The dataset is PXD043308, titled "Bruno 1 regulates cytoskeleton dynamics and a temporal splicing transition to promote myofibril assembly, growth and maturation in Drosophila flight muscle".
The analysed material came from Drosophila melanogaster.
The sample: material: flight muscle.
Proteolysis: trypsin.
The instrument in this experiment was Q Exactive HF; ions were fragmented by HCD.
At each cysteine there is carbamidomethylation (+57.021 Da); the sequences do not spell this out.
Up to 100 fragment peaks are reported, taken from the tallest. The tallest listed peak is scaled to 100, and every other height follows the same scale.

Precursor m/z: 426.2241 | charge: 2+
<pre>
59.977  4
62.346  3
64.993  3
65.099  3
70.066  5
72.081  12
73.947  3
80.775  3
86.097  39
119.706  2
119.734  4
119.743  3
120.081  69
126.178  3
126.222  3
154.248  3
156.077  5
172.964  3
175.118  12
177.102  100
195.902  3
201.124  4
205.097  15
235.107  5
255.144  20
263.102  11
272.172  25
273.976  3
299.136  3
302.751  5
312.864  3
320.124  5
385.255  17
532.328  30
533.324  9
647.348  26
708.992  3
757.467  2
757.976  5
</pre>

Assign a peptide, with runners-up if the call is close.
GFDFLPR
Est. probability: 99%
Close rivals: -

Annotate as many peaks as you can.
imm(P)	70.066
imm(L/I)	86.097
imm(F)	120.081
y1	175.118
a2	177.102
b2	205.097
FD-CO internal	235.107
y2-NH3	255.144
FD internal	263.102
y2	272.172
b3	320.124
y3	385.255
y4	532.328
y5	647.348

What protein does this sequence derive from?
Phenoloxidase 2 (PPO2, Q9V521), residues 463 to 469.

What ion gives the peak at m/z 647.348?
Ion y5 is the peak at m/z 647.348: the last 5 residues (DFLPR), charge 1+.

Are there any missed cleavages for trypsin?
It has none.

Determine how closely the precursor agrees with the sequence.
That is an error of -0.1 ppm, since the calculated m/z is 426.2241.